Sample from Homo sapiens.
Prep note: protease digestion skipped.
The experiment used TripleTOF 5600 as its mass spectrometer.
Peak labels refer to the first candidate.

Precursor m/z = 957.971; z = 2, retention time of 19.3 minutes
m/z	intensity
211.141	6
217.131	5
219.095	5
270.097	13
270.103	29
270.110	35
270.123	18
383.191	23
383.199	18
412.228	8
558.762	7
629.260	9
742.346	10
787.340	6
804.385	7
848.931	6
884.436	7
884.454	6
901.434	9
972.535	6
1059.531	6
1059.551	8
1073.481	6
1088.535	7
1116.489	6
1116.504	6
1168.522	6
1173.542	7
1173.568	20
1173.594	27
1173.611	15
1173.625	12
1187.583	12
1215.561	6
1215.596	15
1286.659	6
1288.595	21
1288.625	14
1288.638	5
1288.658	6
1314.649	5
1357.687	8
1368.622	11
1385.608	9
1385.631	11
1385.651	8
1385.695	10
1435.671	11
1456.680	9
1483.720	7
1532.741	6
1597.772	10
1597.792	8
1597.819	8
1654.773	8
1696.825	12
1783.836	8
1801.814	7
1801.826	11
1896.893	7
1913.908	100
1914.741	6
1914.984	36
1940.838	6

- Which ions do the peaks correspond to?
  y2 = 219.095 | y10 = 1059.551 | y11 = 1173.594 | y12 = 1288.625 | y13 = 1435.671 | y14 = 1532.741 | y17 = 1801.826 | y17^2 = 901.434 | b2 = 211.141 | b4 = 383.191 | b7 = 742.346 | b15 = 1597.772 | b16 = 1696.825 | b16^2 = 848.931 | b17^2 = 884.436 | y17-H2O = 1783.836 | b11-H2O = 1168.522 | internal PGD = 270.110 | internal PGDPFD = 629.260

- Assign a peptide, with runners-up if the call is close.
  LPGDPFDNSSRPSQVVAE (secure, 99%)

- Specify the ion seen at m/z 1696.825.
  Ion: b16. m/z: 1696.825. Corresponds to the first 16 residues (LPGDPFDNSSRPSQVV), charge 1+.

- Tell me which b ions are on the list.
  b2, b4, b7, b15, b16 and b17.